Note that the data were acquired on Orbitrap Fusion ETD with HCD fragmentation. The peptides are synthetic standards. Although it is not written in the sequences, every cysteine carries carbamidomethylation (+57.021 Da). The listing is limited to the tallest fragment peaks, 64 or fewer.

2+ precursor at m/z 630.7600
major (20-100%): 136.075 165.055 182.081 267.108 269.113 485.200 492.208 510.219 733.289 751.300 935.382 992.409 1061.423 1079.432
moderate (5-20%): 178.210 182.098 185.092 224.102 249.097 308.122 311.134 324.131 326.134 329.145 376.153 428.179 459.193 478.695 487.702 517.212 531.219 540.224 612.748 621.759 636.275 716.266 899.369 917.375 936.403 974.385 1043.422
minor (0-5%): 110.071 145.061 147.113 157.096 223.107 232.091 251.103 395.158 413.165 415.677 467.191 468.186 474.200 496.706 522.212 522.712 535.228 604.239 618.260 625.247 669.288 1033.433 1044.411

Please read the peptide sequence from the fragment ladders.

The neutral mass calculated from the precursor m/z 630.7600 and charge 2+ is 1259.505 Da.

y series from the C-terminal end, starting value H2O + H+ (19.018):
y1 182.081: +163.063 = Y
y2 269.113: +87.032 = S
y3 326.134: +57.021 = G
y4 413.165: +87.031 = S
y5 510.219: +97.054 = P
y6 625.247: +115.028 = D
Delta (MH+ - last y): 635.27 = an unresolved gap

Stepping through the b ions from the N-terminus, beginning from a proton (1.007):
b2 267.108: +266.101 = a gap that could be E + H
b3 324.131: +57.023 = G
b5 535.228: +211.097 = a gap that could be N + P
b6 636.275: +101.047 = T
b7 751.300: +115.025 = D
b9 935.382: +184.082 = a gap that could be P + S
b10 992.409: +57.027 = G
b11 1079.432: +87.023 = S
Mass difference, last b ion to MH+ minus H2O: 163.07 = Y

Result: [266.101]G[211.097]TDPSGSY, incomplete where a mass is shown.

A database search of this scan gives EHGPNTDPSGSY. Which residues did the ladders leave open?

266.101: EH, 266.102 by calculation
211.097: PN, 211.096 by calculation
Its calculated mass is 1259.505 Da, and the precursor gives 1259.505.

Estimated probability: 0.99
Peak assignments: 110.071: immonium H, 136.075: immonium Y, 145.061: int. SG, 157.096: int. PS-CO, 182.081: y1, 185.092: int. PS, 232.091: int. SGS, 249.097: b2-H2O, 251.103: y2-H2O, 267.108: b2, 269.113: y2, 308.122: y3-H2O, 324.131: b3, 326.134: y3, 329.145: int. PSGS, 376.153: b7++, 395.158: y4-H2O, 413.165: y4, 415.677: b8-H2O++, 428.179: int. PNTD, 459.193: b9-H2O++, 487.702: b10-H2O++, 492.208: y5-H2O, 496.706: b10++, 510.219: y5, 517.212: b5-H2O, 531.219: b11-H2O++, 535.228: b5, 540.224: b11++, 618.260: b6-H2O, 621.759: parent-H2O++, 625.247: y6, 636.275: b6, 733.289: b7-H2O, 751.300: b7, 917.375: b9-H2O, 935.382: b9, 974.385: b10-H2O, 992.409: b10, 1061.423: b11-H2O, 1079.432: b11